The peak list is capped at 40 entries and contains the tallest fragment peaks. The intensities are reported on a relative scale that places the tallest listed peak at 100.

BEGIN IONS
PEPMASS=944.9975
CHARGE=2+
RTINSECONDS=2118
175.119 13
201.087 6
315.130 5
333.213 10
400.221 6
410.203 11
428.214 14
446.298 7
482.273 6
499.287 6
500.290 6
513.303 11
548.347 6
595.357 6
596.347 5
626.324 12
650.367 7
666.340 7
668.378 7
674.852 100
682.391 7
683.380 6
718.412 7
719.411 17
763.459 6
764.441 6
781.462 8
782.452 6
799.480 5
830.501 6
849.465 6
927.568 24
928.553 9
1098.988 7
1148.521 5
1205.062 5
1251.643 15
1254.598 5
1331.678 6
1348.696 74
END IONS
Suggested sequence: EALGGLPPNSTHEQIVAR
Conf.: good
Mods: none; Theoretical neutral mass: 1887.9803 Da; Cleavages seen: 5 of 17; Measured neutral mass: 1887.980 Da; Order not fixed by the main ion series: E1-A2, L3-G5, P8-A17
Fragment matches: 674.852 y12++ | 1348.696 y12 | 1251.643 y11 | 428.214 b5 | 175.119 y1 | 626.324 y11++ | 410.203 b5-H2O | 666.340 y12-NH3++ | 201.087 b2 | 1331.678 y12-NH3 | 400.221 a5

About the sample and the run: Sample conditions: organism: Metallosphaera javensis; material: whole cells; treatment: none (host monoculture). enzyme=trypsin. Fragment spectra were generated by HCD and measured on Orbitrap Exploris 480.